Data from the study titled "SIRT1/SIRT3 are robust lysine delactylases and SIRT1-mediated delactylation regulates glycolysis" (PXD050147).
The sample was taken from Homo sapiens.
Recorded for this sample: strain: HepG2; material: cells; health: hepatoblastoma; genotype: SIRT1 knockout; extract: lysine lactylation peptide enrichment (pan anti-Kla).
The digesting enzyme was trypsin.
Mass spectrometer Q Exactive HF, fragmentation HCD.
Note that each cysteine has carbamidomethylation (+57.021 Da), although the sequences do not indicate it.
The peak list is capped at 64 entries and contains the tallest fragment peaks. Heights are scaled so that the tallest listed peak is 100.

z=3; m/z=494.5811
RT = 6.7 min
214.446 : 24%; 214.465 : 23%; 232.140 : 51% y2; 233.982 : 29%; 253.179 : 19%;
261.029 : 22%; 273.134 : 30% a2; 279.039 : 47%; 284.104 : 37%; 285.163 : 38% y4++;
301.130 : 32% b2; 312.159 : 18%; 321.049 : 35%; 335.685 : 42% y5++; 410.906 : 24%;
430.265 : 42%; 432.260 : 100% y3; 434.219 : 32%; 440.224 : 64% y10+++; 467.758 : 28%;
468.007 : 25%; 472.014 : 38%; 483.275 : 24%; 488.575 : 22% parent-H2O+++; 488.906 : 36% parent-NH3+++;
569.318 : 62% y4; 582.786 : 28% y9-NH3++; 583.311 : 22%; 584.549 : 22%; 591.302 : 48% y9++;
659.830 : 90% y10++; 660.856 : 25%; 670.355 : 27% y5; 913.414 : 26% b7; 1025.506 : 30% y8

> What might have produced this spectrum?
YHRPEETHK(+72.02)GR (0.90)